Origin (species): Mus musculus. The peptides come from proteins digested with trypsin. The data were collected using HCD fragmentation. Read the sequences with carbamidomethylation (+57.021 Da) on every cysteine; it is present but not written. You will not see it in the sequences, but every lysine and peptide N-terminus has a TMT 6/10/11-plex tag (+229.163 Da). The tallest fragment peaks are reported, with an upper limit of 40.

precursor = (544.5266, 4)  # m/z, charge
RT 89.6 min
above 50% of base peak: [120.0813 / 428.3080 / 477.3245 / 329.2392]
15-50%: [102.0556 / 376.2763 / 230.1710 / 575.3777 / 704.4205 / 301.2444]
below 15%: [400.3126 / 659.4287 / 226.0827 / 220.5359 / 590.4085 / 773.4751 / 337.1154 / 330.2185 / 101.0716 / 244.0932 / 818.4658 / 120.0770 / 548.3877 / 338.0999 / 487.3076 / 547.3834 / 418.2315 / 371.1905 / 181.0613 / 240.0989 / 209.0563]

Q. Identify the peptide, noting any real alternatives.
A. VVFENEQDNNS(+79.97)LTK
Confidence: firm

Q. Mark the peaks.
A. 101.0716 -> immonium Q, 102.0556 -> immonium E, 120.0813 -> immonium F, 226.0827 -> int(EN-H2O), 230.1710 -> whole tag, 244.0932 -> int(EN), 301.2444 -> a1, 329.2392 -> b1, 330.2185 -> y4-H3PO4++, 376.2763 -> y1, 400.3126 -> a2, 428.3080 -> b2, 477.3245 -> y2, 547.3834 -> a3, 575.3777 -> b3, 590.4085 -> y3, 659.4287 -> y4-H3PO4, 704.4205 -> b4, 773.4751 -> y5-H3PO4, 818.4658 -> b5

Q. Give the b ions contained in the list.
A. b1, b2, b3, b4 and b5.

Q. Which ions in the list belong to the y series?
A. y1, y2 and y3.

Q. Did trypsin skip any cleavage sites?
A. Zero.